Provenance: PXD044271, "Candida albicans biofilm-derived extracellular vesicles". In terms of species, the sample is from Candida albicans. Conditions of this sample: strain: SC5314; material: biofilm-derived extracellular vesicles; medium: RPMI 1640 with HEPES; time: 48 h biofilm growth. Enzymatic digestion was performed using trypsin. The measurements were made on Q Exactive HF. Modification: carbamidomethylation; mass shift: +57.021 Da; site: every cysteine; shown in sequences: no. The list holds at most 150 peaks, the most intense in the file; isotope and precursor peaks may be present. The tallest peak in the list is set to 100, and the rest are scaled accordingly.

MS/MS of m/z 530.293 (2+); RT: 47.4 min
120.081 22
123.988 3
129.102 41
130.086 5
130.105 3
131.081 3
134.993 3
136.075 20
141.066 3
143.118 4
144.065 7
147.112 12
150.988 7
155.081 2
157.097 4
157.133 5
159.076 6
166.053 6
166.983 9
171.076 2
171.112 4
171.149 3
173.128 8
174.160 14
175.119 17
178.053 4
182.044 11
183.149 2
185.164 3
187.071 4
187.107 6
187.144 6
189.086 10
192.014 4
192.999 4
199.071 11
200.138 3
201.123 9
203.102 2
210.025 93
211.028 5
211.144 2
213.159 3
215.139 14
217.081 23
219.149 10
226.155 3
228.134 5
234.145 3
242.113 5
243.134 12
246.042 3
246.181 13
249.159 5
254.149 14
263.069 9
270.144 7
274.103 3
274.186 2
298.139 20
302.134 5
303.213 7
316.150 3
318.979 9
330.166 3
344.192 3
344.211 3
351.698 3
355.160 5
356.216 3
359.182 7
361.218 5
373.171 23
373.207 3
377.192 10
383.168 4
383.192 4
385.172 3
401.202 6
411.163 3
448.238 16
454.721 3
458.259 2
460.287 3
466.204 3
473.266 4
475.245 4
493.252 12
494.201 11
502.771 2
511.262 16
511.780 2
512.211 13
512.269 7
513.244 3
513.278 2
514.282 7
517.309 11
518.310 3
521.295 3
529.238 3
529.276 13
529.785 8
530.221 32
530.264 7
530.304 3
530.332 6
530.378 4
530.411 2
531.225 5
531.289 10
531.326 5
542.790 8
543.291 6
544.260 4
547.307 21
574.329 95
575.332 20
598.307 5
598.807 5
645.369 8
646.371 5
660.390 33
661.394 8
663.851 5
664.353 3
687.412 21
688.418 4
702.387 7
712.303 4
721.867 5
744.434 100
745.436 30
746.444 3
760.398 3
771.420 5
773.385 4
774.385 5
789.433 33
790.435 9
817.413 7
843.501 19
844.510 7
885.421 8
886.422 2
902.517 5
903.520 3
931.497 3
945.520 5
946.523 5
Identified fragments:
175.12,y1
189.09,a2
199.07,b2-H2O
217.08,b2
228.13,internal GIG
274.19,y2
298.14,b3-H2O
316.15,b3
344.19,y3-NH3
344.21,y7 2+
355.16,b4-H2O
361.22,y3
373.17,b4
460.29,y4
517.31,y5
518.31,y5 isotope
574.33,y6
575.33,y6 isotope
687.41,y7
688.42,y7 isotope
744.43,y8
745.44,y8 isotope
746.44,y8 2nd isotope
843.50,y9
844.51,y9 isotope
Top candidate: DTVGIGGVSVR
P(correct): 99%
Lower-ranked matches: n/a
PTMs: none
Formula: C44H78N14O16
Intensity explained: 32%
Bond coverage: 9 of 10
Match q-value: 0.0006
Residues whose order the peaks leave open: D1-T2